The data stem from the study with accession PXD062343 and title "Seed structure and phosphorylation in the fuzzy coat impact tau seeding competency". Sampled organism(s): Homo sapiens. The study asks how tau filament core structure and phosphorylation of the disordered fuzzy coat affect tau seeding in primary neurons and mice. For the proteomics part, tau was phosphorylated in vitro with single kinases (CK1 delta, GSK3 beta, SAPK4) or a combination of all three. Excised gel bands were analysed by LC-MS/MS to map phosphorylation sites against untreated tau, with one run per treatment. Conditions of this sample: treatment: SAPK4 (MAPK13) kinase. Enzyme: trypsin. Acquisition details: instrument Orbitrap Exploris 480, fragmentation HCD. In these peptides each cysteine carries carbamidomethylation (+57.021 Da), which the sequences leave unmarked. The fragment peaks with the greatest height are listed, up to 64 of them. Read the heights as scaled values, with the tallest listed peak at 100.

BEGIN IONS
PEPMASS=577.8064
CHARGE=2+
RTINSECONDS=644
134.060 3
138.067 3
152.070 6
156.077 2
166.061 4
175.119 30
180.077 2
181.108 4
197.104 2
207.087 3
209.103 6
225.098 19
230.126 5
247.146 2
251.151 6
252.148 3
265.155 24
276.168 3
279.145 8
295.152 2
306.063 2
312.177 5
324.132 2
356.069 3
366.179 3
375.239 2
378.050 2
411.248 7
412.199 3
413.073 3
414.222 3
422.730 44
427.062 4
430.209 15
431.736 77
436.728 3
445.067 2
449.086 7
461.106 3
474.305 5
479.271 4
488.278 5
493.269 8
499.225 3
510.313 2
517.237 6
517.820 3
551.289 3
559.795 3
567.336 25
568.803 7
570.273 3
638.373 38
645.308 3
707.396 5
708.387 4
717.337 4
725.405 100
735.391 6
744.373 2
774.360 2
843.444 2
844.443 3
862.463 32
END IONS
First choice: not identified
Observed mass: 1153.598 Da